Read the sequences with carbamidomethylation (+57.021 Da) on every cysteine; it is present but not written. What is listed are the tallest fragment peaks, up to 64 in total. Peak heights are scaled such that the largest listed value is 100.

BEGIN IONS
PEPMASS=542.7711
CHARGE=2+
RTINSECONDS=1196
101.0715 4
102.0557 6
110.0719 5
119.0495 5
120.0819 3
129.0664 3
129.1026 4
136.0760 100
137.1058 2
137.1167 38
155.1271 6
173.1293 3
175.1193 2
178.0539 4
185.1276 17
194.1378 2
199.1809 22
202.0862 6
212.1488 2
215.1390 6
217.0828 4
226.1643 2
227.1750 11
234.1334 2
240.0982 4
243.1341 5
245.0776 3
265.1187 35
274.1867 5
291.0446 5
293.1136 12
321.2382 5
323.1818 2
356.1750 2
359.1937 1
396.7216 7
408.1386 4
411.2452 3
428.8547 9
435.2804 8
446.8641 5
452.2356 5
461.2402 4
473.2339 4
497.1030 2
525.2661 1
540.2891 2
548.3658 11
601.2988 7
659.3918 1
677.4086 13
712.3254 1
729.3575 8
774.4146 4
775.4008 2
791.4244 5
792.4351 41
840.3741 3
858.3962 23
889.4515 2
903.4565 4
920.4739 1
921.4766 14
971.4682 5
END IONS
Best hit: YEDEINK[+8.0142]R[+10.0083]
Confidence in the match: 90%
Calculated mass: 1083.5316 Da
Bond coverage: 7 of 7
Order not shown by the fragments: none
Ion assignments:
185.13 y1
321.24 y2
435.28 y3
548.37 y4
677.41 y5
792.44 y6
396.72 y6²⁺
921.48 y7
461.24 y7²⁺
293.11 b2
408.14 b3
659.39 y5-H2O
775.40 y6-NH3
452.24 y7-H2O²⁺
265.12 a2
215.14 int. EI-CO
217.08 int. ED-CO
243.13 int. EI
245.08 int. ED
102.06 imm E
136.08 imm Y

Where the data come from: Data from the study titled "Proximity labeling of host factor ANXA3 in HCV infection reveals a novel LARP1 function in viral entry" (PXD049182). Sample conditions: organism: Homo sapiens; hepatitis C virus; strain: Huh7.5; material: cell lysate streptavidin pull-down; extract: biotinylated proteins, streptavidin enrichment, in-gel trypsin digest. Digestion enzyme: trypsin. The mass spectrometer used was Q Exactive, with HCD as the fragmentation method.